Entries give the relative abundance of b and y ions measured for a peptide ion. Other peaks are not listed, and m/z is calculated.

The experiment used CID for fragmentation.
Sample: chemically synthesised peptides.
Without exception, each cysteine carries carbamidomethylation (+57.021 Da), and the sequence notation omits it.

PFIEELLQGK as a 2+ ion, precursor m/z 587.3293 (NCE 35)
204.134 7 y2+
245.128 38 b2+
332.193 8 y3+
358.213 12 b3+
445.277 15 y4+
465.269 1 y8++
487.255 12 b4+
538.803 2 y9++
558.361 14 y5+
616.298 8 b5+
687.404 23 y6+
729.382 14 b6+
816.446 61 y7+
842.466 13 b7+
929.530 100 y8+
970.524 12 b8+
1027.546 2 b9+
1076.599 16 y9+

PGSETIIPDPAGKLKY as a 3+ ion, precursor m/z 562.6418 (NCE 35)
182.081 3 y1+
242.114 2 b3+
310.176 2 y2+
371.156 8 b4+
388.737 100 y7++
423.260 2 y3+
446.250 1 y8++
472.204 9 b5+
494.777 65 y9++
551.355 7 y4+
585.288 29 b6+
607.861 2 y11++
608.377 10 y5+
658.385 9 y12++
679.414 13 y6+
688.875 3 b14++
698.372 39 b7+
722.906 2 y13++
752.922 26 b15++
766.422 9 y14++
776.466 31 y7+
794.933 7 y15++
795.425 8 b8+
891.493 4 y8+
910.452 25 b9+
988.546 22 y9+

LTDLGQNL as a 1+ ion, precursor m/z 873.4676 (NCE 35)
246.145 2 y2+
330.166 7 b3+
374.203 11 y3+
431.225 21 y4+
443.250 11 b4+
500.271 8 b5+
544.309 24 y5+
628.330 78 b6+
659.336 34 y6+
742.373 100 b7+
760.384 9 y7+

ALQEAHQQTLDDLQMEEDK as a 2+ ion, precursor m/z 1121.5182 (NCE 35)
391.182 4 y3+
442.230 3 b4+
513.267 3 b5+
520.225 13 y4+
560.791 2 b10++
618.304 1 b11++
650.326 27 b6+
651.265 32 y5+
675.818 4 b12++
732.830 6 y12++
778.384 45 b7+
779.324 14 y6+
796.389 7 b14++
796.859 3 y13++
861.909 12 b15++
865.388 22 y14++
892.408 73 y7+
900.907 15 y15++
906.443 44 b8+
926.431 4 b16++
965.428 12 y16++
990.952 9 b17++
1007.435 100 y8+
1029.458 6 y17++
1048.465 17 b18++
1086.000 10 y18++
1235.546 96 y10+
1336.594 58 y11+
1350.628 66 b12+
1463.713 38 b13+
1464.652 30 y12+
1591.771 42 b14+
1592.711 34 y13+
1722.812 23 b15+
1729.770 39 y14+
1800.807 12 y15+
1851.854 23 b16+
1929.849 3 y16+
1980.897 16 b17+

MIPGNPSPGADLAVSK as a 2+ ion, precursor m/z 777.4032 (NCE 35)
513.249 1 b5+
655.341 100 y14++
857.473 2 y9+
1041.557 10 y11+
1309.675 3 y14+

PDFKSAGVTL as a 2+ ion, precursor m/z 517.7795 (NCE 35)
213.087 26 b2+
233.150 59 y2+
332.218 2 y3+
360.155 10 b3+
389.239 4 y4+
401.708 9 b8++
452.232 99 b9++
488.250 11 b4+
547.309 6 y6+
575.282 4 b5+
646.320 16 b6+
675.404 16 y7+
703.341 5 b7+
802.409 100 b8+
822.472 49 y8+
903.457 16 b9+
937.499 16 y9+

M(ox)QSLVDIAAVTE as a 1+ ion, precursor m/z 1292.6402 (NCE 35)
575.286 3 b5+
690.313 2 b6+
803.397 10 b7+
817.430 1 y8+
874.434 13 b8+
945.471 30 b9+
1044.539 100 b10+
1145.605 26 y11+

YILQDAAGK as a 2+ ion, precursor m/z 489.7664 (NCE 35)
204.134 3 y2+
275.171 2 y3+
277.155 32 b2+
346.208 3 y4+
351.693 6 y7++
390.239 6 b3+
461.235 7 y5+
518.297 2 b4+
589.294 16 y6+
633.324 1 b5+
702.378 100 y7+
775.398 1 b7+
815.462 2 y8+

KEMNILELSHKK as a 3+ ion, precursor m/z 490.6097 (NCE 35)
147.113 3 y1+
250.153 2 y4++
275.208 3 y2+
306.695 12 y5++
365.202 3 b6++
371.216 3 y6++
412.267 7 y3+
427.758 5 y7++
484.300 2 y8++
499.299 14 y4+
503.228 3 b4+
541.322 2 y9++
598.311 7 b10++
606.842 25 y10++
612.383 19 y5+
616.312 27 b5+
662.358 63 b11++
671.363 100 y11++
729.396 5 b6+
741.425 29 y6+
854.509 5 y7+
858.439 10 b7+

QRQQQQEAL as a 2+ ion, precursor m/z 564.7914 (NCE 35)
203.139 11 y2+
271.146 2 b4++
285.167 6 b2+
332.182 3 y3+
399.204 6 b6++
413.226 5 b3+
460.240 6 y4+
463.726 37 b7++
499.244 100 b8++
541.284 8 b4+
588.299 1 y5+
669.343 17 b5+
716.357 4 y6+
797.401 16 b6+
844.416 5 y7+
926.444 6 b7+

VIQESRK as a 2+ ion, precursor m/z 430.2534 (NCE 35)
147.113 6 y1+
213.160 18 b2+
260.148 2 y4++
303.214 3 y2+
324.177 34 y5++
341.218 8 b3+
357.201 4 b6++
380.719 32 y6++
390.246 21 y3+
470.261 4 b4+
519.289 39 y4+
557.293 2 b5+
647.347 100 y5+
713.394 14 b6+
760.431 3 y6+